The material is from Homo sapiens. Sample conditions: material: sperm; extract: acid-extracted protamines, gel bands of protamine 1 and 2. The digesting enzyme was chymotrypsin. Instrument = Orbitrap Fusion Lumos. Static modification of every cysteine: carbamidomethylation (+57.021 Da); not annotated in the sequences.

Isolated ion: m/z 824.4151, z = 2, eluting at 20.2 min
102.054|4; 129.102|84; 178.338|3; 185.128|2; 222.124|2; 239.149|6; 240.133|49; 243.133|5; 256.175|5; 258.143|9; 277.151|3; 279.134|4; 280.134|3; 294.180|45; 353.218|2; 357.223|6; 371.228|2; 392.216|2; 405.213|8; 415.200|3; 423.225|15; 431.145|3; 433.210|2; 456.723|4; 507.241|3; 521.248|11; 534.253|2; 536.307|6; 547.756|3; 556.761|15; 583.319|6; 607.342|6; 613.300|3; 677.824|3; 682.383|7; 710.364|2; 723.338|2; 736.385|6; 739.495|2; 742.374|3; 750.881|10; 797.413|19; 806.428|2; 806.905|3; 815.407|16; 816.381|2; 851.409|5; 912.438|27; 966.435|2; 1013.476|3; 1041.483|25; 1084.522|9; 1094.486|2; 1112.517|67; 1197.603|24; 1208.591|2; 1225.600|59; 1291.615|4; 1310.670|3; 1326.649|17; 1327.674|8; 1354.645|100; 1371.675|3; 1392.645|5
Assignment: VRTPEVDDEALEKF - 0.99
Modified residues: none
Formula: C72H114N18O26
Monoisotopic mass: 1646.8152 Da
Error: +0.3 ppm
Matched intensity: 78%
Cleavages seen: 10 of 13
Source protein: Beta-lactoglobulin (LGB, P02754)
Neutral mass: 1646.816 Da
Residues the ladder does not order: V1-R2, P4-E5, K13-F14
Peak labels:
102.054|4 "Imm-E"; 129.102|84 "?"; 178.338|3 "?"; 185.128|2 "internal AL"; 222.124|2 "?"; 239.149|6 "b2-NH3"; 240.133|49 "internal EK-H2O"; 243.133|5 "internal LE"; 256.175|5 "b2"; 258.143|9 "internal EK"; 277.151|3 "y2-NH3"; 279.134|4 "?"; 280.134|3 "?"; 294.180|45 "y2"; 353.218|2 "internal LEK-H2O"; 357.223|6 "b3"; 371.228|2 "internal LEK"; 392.216|2 "?"; 405.213|8 "y3-H2O"; 415.200|3 "?"; 423.225|15 "y3"; 431.145|3 "?"; 433.210|2 "?"; 456.723|4 "b8 2+"; 507.241|3 "?"; 521.248|11 "b9 2+"; 534.253|2 "?"; 536.307|6 "y4"; 547.756|3 "b10-H2O 2+"; 556.761|15 "b10 2+"; 583.319|6 "b5"; 607.342|6 "y5"; 613.300|3 "b11 2+"; 677.824|3 "b12 2+"; 682.383|7 "b6"; 710.364|2 "?"; 723.338|2 "?"; 736.385|6 "y6"; 739.495|2 "?"; 742.374|3 "?"; 750.881|10 "?"; 797.413|19 "b7"; 806.428|2 "?"; 806.905|3 "?"; 815.407|16 "precursor-H2O 2+"; 816.381|2 "?"; 851.409|5 "y7"; 912.438|27 "b8"; 966.435|2 "y8"; 1013.476|3 "?"; 1041.483|25 "b9"; 1084.522|9 "a10"; 1094.486|2 "?"; 1112.517|67 "b10"; 1197.603|24 "a11"; 1208.591|2 "?"; 1225.600|59 "b11"; 1291.615|4 "?"; 1310.670|3 "?"; 1326.649|17 "a12"; 1327.674|8 "?"; 1354.645|100 "b12"; 1371.675|3 "?"; 1392.645|5 "y12"